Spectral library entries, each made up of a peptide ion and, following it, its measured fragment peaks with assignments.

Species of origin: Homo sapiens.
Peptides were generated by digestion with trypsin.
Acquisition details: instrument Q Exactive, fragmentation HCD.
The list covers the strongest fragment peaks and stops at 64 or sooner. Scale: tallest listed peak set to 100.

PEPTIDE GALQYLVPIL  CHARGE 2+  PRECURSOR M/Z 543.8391
1) 86.097(100) [imm L/I]
2) 101.072(8) [a2]
3) 120.082(2)
4) 129.068(2) [b2]
5) 131.071(6)
6) 132.082(3)
7) 132.103(37) [y1]
8) 136.076(5) [imm Y]
9) 147.103(7)
10) 149.082(5)
11) 183.151(51) [internal-PI-CO]
12) 183.188(3)
13) 197.130(10) [internal-VP]
14) 203.130(2)
15) 211.147(49) [internal-PI]
16) 242.153(25) [b3]
17) 243.152(3)
18) 245.189(10) [y2]
19) 259.178(4)
20) 263.143(6)
21) 264.141(3)
22) 277.158(6) [internal-YL]
23) 292.136(7)
24) 300.978(2)
25) 310.216(4) [internal-LVP]
26) 323.684(3)
27) 339.207(3)
28) 341.222(3)
29) 342.242(49) [y3]
30) 357.722(2)
31) 360.194(2)
32) 370.211(6) [b4]
33) 376.226(3) [internal-YLV]
34) 388.193(3)
35) 403.167(2)
36) 405.220(14) [internal-LQY]
37) 438.274(3)
38) 441.314(10) [y4]
39) 445.208(4)
40) 452.272(2)
41) 459.265(3)
42) 476.286(3)
43) 487.262(4)
44) 504.282(8)
45) 516.253(7) [b5-NH3]
46) 518.298(5)
47) 533.280(8) [b5]
48) 587.328(3)
49) 601.340(6)
50) 615.319(6)
51) 617.386(8)
52) 618.364(4) [a6]
53) 629.338(3) [b6-NH3]
54) 632.349(6)
55) 634.389(2)
56) 646.363(14) [b6]
57) 700.391(3)
58) 715.419(2)
59) 717.440(5) [a7]
60) 727.415(6) [b7-H2O]
61) 728.404(4) [b7-NH3]
62) 743.411(5)
63) 745.435(18) [b7]
64) 842.483(3) [b8]
Match probability: 0.99

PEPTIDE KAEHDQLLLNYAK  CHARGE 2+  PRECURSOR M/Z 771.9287
1) 110.073(23) [imm H]
2) 129.104(80) [y1-H2O]
3) 130.088(23) [y1-NH3]
4) 133.045(15)
5) 136.077(40) [imm Y]
6) 147.115(54) [y1]
7) 175.121(14)
8) 185.166(11)
9) 200.143(18) [b2]
10) 201.125(9) [y2-NH3]
11) 218.153(49) [y2]
12) 228.136(10) [internal-LN]
13) 260.199(9)
14) 267.111(11) [internal-EH]
15) 311.173(10) [b3-H2O]
16) 329.188(16) [b3]
17) 381.219(30) [y3]
18) 466.249(20) [b4]
19) 468.256(17) [b8 2+]
20) 478.234(10) [y4-NH3]
21) 495.261(31) [y4]
22) 524.801(18) [b9 2+]
23) 542.359(21)
24) 543.358(33)
25) 581.271(20) [b5]
26) 581.820(30) [b10 2+]
27) 582.313(23)
28) 607.843(18) [y10 2+]
29) 608.346(36) [y5]
30) 609.335(9)
31) 663.356(29) [b11 2+]
32) 663.848(16) [y11-NH3 2+]
33) 672.352(12) [y11 2+]
34) 674.306(17)
35) 707.883(18) [y12 2+]
36) 709.338(10) [b6]
37) 721.438(18) [y6]
38) 738.853(35)
39) 739.372(25)
40) 739.851(100)
41) 740.331(32)
42) 754.394(13)
43) 755.398(20)
44) 762.902(20)
45) 763.414(40) [parent-NH3 2+]
46) 763.902(25)
47) 764.383(12)
48) 822.417(18) [b7]
49) 834.519(11) [y7]
50) 865.450(13)
51) 907.472(9)
52) 935.504(27) [b8]
53) 962.578(13) [y8]
54) 963.569(11)
55) 1003.485(20)
56) 1048.589(26) [b9]
57) 1077.607(24) [y9]
58) 1157.547(16)
59) 1162.642(24) [b10]
60) 1214.666(18) [y10]
61) 1325.706(13) [b11]
62) 1326.682(11) [y11-NH3]
63) 1396.739(11) [b12]
64) 1397.689(9)
Match probability: 0.99

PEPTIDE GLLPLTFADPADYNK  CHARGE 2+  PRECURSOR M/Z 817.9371
1) 120.082(36) [imm F]
2) 129.103(13) [y1-H2O]
3) 136.077(6) [imm Y]
4) 143.120(19) [a2]
5) 147.115(13) [y1]
6) 171.115(25) [b2]
7) 183.151(44)
8) 201.126(7)
9) 211.147(34)
10) 226.121(18)
11) 233.168(47)
12) 258.111(12)
13) 261.161(39) [y2]
14) 284.200(12) [b3]
15) 294.184(8) [internal-PLT-H2O]
16) 310.181(13)
17) 312.195(23) [internal-PLT]
18) 334.146(11) [internal-FAD]
19) 357.187(6)
20) 371.192(9)
21) 381.258(6) [b4]
22) 389.187(8)
23) 405.180(8)
24) 424.227(12) [y3]
25) 447.222(8)
26) 470.259(7)
27) 490.269(7)
28) 518.267(10)
29) 535.293(100)
30) 535.471(7)
31) 628.337(8)
32) 645.336(17) [internal-PLTFAD]
33) 648.380(16)
34) 667.326(15) [y12-H2O 2+]
35) 667.836(7) [y12-NH3 2+]
36) 676.343(18) [y12 2+]
37) 707.343(76) [y6]
38) 709.359(7)
39) 709.925(7)
40) 761.458(9)
41) 822.379(19) [y7]
42) 890.504(15)
43) 893.408(20) [y8]
44) 928.455(6)
45) 1001.520(9)
46) 1002.536(6)
47) 1018.559(22)
48) 1019.577(13)
49) 1026.571(8)
50) 1040.481(23) [y9]
51) 1041.466(11)
52) 1042.511(6)
53) 1117.621(11)
54) 1141.540(45) [y10]
55) 1142.520(24)
56) 1188.644(9)
57) 1189.684(6)
58) 1254.593(11)
59) 1303.705(7)
60) 1351.672(32) [y12]
61) 1352.702(19)
62) 1353.626(8)
63) 1374.750(14)
64) 1375.698(9)
Match probability: 0.99

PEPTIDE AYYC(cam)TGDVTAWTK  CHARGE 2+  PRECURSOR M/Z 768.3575
1) 110.072(17)
2) 120.082(23)
3) 129.104(24) [y1-H2O]
4) 130.067(9)
5) 130.088(7) [y1-NH3]
6) 133.045(7) [imm C(cam)]
7) 136.077(100) [imm Y]
8) 147.114(18) [y1]
9) 159.094(24) [imm W]
10) 173.130(22) [internal-VT-CO]
11) 175.121(11)
12) 181.099(18)
13) 201.125(15) [internal-VT]
14) 207.116(47) [a2]
15) 208.122(5)
16) 223.159(6)
17) 235.112(39) [b2]
18) 236.122(7)
19) 248.164(12) [y2]
20) 251.158(9)
21) 258.116(8)
22) 274.108(8) [internal-TGD]
23) 316.137(6)
24) 324.106(10) [internal-YC(cam)]
25) 398.177(9) [b3]
26) 410.180(8)
27) 427.243(8)
28) 434.251(12) [y3]
29) 492.260(7)
30) 498.288(10)
31) 505.297(8)
32) 524.226(9)
33) 569.310(7)
34) 606.337(14) [y5]
35) 623.282(7)
36) 654.345(6)
37) 655.312(6)
38) 661.371(6)
39) 661.871(8)
40) 685.403(11)
41) 689.340(8)
42) 705.388(8)
43) 739.300(8)
44) 740.296(8)
45) 750.388(8)
46) 751.352(7)
47) 759.385(9)
48) 760.377(8)
49) 876.454(7)
50) 877.454(27) [y8]
51) 903.351(6)
52) 922.422(10)
53) 973.382(10)
54) 974.386(19)
55) 978.505(40) [y9]
56) 987.533(7)
57) 988.535(7)
58) 989.529(9)
59) 1133.542(5)
60) 1138.539(28) [y10]
61) 1139.518(13)
62) 1151.507(7)
63) 1287.644(10)
64) 1301.591(15) [y11]
Match probability: 0.99

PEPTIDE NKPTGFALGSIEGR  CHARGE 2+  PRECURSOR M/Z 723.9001
1) 101.072(8)
2) 110.073(15)
3) 120.082(7) [imm F]
4) 129.104(98)
5) 130.088(8)
6) 136.077(20)
7) 147.115(22)
8) 159.095(13)
9) 171.115(10)
10) 175.121(19) [y1]
11) 183.150(13)
12) 184.110(13)
13) 198.127(12)
14) 201.126(13)
15) 204.138(8)
16) 209.095(36)
17) 211.148(13)
18) 225.137(7) [b2-H2O]
19) 226.121(37) [b2-NH3]
20) 232.144(6) [y2]
21) 243.149(14) [b2]
22) 244.168(7)
23) 256.147(10)
24) 260.201(7)
25) 284.141(15)
26) 293.117(7)
27) 301.116(9)
28) 412.261(8)
29) 509.315(60)
30) 531.298(8)
31) 602.829(23) [y12 2+]
32) 609.311(12)
33) 618.330(14) [y6]
34) 624.327(8)
35) 626.317(10)
36) 666.882(9) [y13 2+]
37) 667.802(33)
38) 671.868(8)
39) 706.344(17)
40) 714.860(7)
41) 715.378(15) [parent-NH3 2+]
42) 717.351(7)
43) 731.403(10)
44) 802.446(11) [y8]
45) 804.388(13)
46) 876.508(9)
47) 920.479(9)
48) 932.514(9)
49) 960.455(6)
50) 964.434(14)
51) 1006.533(16)
52) 1013.492(9)
53) 1045.550(7)
54) 1049.555(9)
55) 1051.457(43)
56) 1089.514(7)
57) 1107.581(12)
58) 1130.513(7)
59) 1186.591(6)
60) 1187.578(7)
61) 1204.650(100) [y12]
62) 1205.627(51)
63) 1206.611(11)
64) 1237.542(19)
Match probability: 0.99